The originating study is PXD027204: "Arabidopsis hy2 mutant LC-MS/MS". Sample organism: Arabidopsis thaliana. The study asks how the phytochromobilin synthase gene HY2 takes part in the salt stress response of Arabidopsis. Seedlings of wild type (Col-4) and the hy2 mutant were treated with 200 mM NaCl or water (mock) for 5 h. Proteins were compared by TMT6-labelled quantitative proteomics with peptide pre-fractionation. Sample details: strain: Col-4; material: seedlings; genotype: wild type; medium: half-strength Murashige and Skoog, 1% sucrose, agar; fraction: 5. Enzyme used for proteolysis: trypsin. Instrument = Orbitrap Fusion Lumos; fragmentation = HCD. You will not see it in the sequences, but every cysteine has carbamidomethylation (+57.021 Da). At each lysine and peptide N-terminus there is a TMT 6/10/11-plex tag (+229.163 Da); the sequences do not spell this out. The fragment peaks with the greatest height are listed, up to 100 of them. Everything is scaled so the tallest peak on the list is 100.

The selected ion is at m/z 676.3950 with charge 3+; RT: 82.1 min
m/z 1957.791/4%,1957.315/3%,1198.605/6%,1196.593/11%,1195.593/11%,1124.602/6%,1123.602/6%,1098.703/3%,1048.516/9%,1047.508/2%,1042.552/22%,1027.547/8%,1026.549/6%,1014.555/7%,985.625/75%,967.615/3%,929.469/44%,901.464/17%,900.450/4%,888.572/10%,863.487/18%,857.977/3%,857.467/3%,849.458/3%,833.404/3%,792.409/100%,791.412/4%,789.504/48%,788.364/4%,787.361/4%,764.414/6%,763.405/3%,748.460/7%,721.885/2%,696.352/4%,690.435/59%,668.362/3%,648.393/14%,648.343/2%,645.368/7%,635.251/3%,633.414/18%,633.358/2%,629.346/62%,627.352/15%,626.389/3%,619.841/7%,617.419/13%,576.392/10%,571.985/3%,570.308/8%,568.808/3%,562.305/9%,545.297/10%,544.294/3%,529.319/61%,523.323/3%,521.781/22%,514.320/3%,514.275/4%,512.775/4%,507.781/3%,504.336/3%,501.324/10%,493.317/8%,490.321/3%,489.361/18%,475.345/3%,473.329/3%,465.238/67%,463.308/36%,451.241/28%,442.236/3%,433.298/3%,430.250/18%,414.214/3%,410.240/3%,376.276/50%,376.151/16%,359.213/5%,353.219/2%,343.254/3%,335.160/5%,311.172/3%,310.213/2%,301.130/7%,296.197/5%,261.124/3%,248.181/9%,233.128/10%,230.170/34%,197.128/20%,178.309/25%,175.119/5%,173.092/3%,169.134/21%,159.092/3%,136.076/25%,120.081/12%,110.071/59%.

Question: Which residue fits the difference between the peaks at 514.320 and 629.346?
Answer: The two peaks differ by 115.026; this matches aspartate (D), residue mass 115.027.

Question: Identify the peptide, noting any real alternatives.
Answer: NGLDYHLPVVGGISK
How sure: very high

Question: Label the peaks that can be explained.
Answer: y1 (376.28) | y2 (463.31) | y3 (576.39) | y4 (633.41) | y5 (690.44) | y6 (789.50) | y7 (888.57) | y8 (985.63) | y8^2 (493.32) | y9 (1098.70) | b3 (514.32) | b4 (629.35) | b5 (792.41) | b6 (929.47) | b6^2 (465.24) | b7 (1042.55) | b7^2 (521.78) | b8^2 (570.31) | b9^2 (619.84) | y8-H2O (967.62) | b7-H2O^2 (512.78) | a5 (764.41) | a7 (1014.56) | internal PV-CO (169.13) | internal PV (197.13) | internal PVV (296.20) | internal YH (301.13) | internal LPV (310.21) | internal PVVG (353.22) | internal PVVGG (410.24) | internal YHL (414.21) | internal PVVGGI (523.32) | imm(H) (110.07) | imm(Y) (136.08) | whole tag (230.17)

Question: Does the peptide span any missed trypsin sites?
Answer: No missed sites.

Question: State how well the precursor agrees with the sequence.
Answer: Referenced to the computed m/z of 676.3945, the error is +0.7 ppm.